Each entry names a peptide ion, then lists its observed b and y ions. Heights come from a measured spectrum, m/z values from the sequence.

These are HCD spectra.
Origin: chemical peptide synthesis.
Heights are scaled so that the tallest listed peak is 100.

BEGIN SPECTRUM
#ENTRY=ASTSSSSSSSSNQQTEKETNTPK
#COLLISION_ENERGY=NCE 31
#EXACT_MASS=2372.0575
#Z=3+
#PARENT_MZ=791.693
mass I assignment
159.076 31 b2
244.166 95 y2
260.124 11 b3
345.213 12 y3
560.304 23 y5
689.346 13 y6
709.350 13 y12^2+
752.866 36 y13^2+
796.382 41 y14^2+
817.441 19 y7
839.898 53 y15^2+
883.414 56 y16^2+
926.930 95 y17^2+
970.446 100 y18^2+
1013.962 78 y19^2+
1047.532 36 y9
1057.478 61 y20^2+
1108.001 22 y21^2+
1175.590 19 y10
1303.649 13 y11
END SPECTRUM

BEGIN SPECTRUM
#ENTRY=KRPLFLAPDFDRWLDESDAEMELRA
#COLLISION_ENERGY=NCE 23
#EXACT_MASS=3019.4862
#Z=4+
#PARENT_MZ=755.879
mass I assignment
246.156 9 y2
310.165 7 y5^2+
359.240 13 y3
378.250 15 b6^2+
413.769 77 b7^2+
462.295 5 b8^2+
488.283 23 y4
519.808 7 b9^2+
585.995 4 b14^3+
619.323 45 y5
667.351 16 b16^3+
696.362 10 b17^3+
732.328 78 y18^3+
734.704 32 b18^3+
748.366 30 y6
758.383 22 b19^3+
801.397 26 b20^3+
819.403 16 y7
826.530 67 b7
878.488 8 b14^2+
934.430 12 y8
936.002 7 b15^2+
1000.523 13 b16^2+
1049.463 8 y17^2+
1097.989 100 y18^2+
1101.553 26 b18^2+
1133.508 11 y19^2+
1137.071 16 b19^2+
1201.592 11 b20^2+
END SPECTRUM

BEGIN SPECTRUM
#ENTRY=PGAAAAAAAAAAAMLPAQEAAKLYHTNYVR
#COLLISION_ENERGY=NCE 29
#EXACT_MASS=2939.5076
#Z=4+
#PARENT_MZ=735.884
mass I assignment
155.081 2 b2
175.119 2 y1
226.119 3 b3
274.187 1 y2
297.156 7 b4
326.674 20 y5^2+
368.193 5 b5
395.204 1 y6^2+
437.251 1 y3
439.230 6 b6
476.735 1 y7^2+
510.267 8 b7
531.611 1 y13^3+
533.277 1 y8^2+
551.294 1 y4
555.290 1 y14^3+
581.304 12 b8
587.641 31 y15^3+
597.325 1 y9^2+
625.336 7 y16^3+
632.844 1 y10^2+
652.341 17 y5
668.362 2 y11^2+
669.016 1 y17^3+
692.695 2 y18^3+
716.374 1 y19^3+
723.378 14 b10
732.883 2 y12^2+
740.053 1 y20^3+
763.732 1 y21^3+
787.411 1 y22^3+
789.400 4 y6
794.416 13 b11
796.913 4 y13^2+
797.414 3 b26^3+
832.431 5 y14^2+
865.453 11 b12
880.958 100 y15^2+
936.490 18 b13
937.500 26 y16^2+
938.491 10 b22^2+
952.464 4 y7
995.033 1 b23^2+
1003.020 19 y17^2+
1038.538 18 y18^2+
1065.548 3 y8
1067.530 7 b14
1074.057 12 y19^2+
1109.576 6 y20^2+
1145.094 2 y21^2+
1180.613 1 y22^2+
1180.614 1 b15
1193.643 1 y9
1264.680 1 y10
1335.717 1 y11
1464.759 1 y12
END SPECTRUM